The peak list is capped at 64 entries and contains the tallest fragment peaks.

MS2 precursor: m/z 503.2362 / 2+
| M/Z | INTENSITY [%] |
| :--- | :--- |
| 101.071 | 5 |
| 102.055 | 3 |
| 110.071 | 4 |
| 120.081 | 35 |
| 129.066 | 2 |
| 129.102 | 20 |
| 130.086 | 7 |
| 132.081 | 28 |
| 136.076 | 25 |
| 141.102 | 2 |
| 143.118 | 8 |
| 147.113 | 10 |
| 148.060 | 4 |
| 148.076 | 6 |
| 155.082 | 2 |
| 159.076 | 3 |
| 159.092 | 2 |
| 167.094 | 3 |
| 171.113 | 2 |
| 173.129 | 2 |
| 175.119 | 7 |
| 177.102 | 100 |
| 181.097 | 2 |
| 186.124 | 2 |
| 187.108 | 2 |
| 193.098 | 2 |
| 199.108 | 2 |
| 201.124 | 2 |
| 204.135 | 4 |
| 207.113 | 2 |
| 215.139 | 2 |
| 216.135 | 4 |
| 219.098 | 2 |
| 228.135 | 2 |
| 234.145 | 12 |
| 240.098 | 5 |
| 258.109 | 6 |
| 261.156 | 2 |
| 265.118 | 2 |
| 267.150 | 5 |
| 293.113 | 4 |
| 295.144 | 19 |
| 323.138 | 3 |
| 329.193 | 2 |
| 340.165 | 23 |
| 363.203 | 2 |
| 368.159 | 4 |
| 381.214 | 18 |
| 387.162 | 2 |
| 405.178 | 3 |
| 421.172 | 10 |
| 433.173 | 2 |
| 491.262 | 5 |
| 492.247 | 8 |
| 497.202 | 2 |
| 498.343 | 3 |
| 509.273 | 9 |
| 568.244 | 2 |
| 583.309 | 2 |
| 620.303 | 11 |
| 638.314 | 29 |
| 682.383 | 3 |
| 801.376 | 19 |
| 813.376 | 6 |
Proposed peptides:
#1 (+57.02)-FYEQFSK - very likely
Mods: carbamidomethylation on the N-terminus; Monoisotopic mass: 1004.4603 Da; Precursor error: -2.5 ppm; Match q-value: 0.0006; Measured neutral mass: 1004.458 Da; Order not fixed by the main ion series: none
Ion assignments:
immonium Q	101.071
immonium E	102.055
immonium F	120.081
y1-H2O	129.102
y1-NH3	130.086
immonium Y	136.076
y1	147.113
a1	177.102
y2-H2O	216.135
y2	234.145
int. EQ-H2O	240.098
int. EQ	258.109
int. YE-CO	265.118
int. YE	293.113
a2	340.165
y3-H2O	363.203
b2	368.159
y3	381.214
int. EQF	405.178
int. YEQ	421.172
y4-H2O	491.262
y4-NH3	492.247
b3	497.202
y4	509.273
y5-H2O	620.303
y5	638.314
y6	801.376

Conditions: The sample was obtained from Equus caballus. The sample: material: embryo (conceptus). enzyme=trypsin. MS instrument: Q Exactive HF | fragmentation: HCD.